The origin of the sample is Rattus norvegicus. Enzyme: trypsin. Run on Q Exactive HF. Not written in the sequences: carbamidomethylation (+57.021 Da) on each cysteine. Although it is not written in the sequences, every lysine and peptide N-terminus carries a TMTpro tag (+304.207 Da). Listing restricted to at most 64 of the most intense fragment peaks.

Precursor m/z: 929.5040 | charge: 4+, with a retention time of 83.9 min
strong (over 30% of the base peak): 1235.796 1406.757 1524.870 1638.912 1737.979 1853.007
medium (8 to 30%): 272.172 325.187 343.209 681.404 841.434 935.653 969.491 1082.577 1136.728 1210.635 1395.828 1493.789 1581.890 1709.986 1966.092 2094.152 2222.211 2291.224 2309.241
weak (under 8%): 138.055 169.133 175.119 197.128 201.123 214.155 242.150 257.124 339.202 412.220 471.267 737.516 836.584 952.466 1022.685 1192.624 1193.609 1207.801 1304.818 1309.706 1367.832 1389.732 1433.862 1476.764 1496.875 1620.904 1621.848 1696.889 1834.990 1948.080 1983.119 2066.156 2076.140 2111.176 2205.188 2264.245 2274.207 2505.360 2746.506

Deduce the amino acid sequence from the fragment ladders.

In neutral form, the 4+ precursor at m/z 929.5040 has a mass of 3713.987 Da.

y ions in order from the C-terminus, measured from water plus a proton (19.018):
y1 175.119: +156.101 = R
y2 272.172: +97.053 = P
y3 343.209: +71.037 = A
y4 471.267: +128.058 = Q
y6 681.404: +210.137 = a gap, perhaps L/I + P
y7 841.434: +160.030 = C(+57.02)
y8 969.491: +128.057 = Q
y9 1082.577: +113.086 = L/I
y10 1210.635: +128.058 = Q
y11 1309.706: +99.071 = V
y12 1406.757: +97.051 = P
y13 1493.789: +87.032 = S
y14 1621.848: +128.059 = Q
From the end of the y ladder to the whole peptide (MH+): 2093.15 = a gap (residues unknown)

b ions in order from the N-terminus, measured from a proton (1.007):
b1 737.516: +736.509 = K(+304.21) with the terminal +304.21
b2 836.584: +99.068 = V
b3 935.653: +99.069 = V
b4 1022.685: +87.032 = S
b5 1136.728: +114.043 = N
b6 1235.796: +99.068 = V
b7 1395.828: +160.032 = C(+57.02)
b8 1524.870: +129.042 = E
b9 1581.890: +57.020 = G
b10 1638.912: +57.022 = G
b11 1737.979: +99.067 = V
b12 1853.007: +115.028 = D
b13 1966.092: +113.085 = L/I
b14 2094.152: +128.060 = Q
b15 2222.211: +128.059 = Q
b16 2309.241: +87.030 = S
b18 2505.360: +196.119 = a gap, perhaps P + V
b20 2746.506: +241.146 = a gap, perhaps L/I + Q

These steps get as far as KVVSNVCEGGVDLQQSPVQLQC(210.137 Da)QAPR, leaving the gaps open. Any L could be I.

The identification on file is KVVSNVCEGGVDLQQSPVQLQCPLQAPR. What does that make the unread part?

210.137 Da is PL, whose residues add up to 210.137.
The whole peptide comes to 3713.984 Da, against 3713.987 measured.

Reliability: high, 99%
Peaks accounted for:
ion	m/z
y1	175.119
y2	272.172
y3	343.209
y4	471.267
y6	681.404
y7	841.434
y8	969.491
y9	1082.577
y10	1210.635
y11	1309.706
y12	1406.757
y13	1493.789
y14	1621.848
b1	737.516
b2	836.584
b3	935.653
b4	1022.685
b5	1136.728
b6	1235.796
b7	1395.828
b8	1524.870
b9	1581.890
b10	1638.912
b11	1737.979
b12	1853.007
b13	1966.092
b14	2094.152
b15	2222.211
b16	2309.241
b18	2505.360
b20	2746.506
y8-NH3	952.466
y10-NH3	1193.609
y12-NH3	1389.732
y13-NH3	1476.764
b10-H2O	1620.904
b12-H2O	1834.990
b13-H2O	1948.080
b14-H2O	2076.140
b15-NH3	2205.188
b16-H2O	2291.224
a6	1207.801
a7	1367.832
a8	1496.875
a11	1709.986
a14	2066.156
internal PV-CO	169.133
internal PV	197.128
internal LQ-CO	214.155
internal LQ	242.150
internal QQ	257.124
internal PVQ	325.187
internal PLQ	339.202
internal QSPV	412.220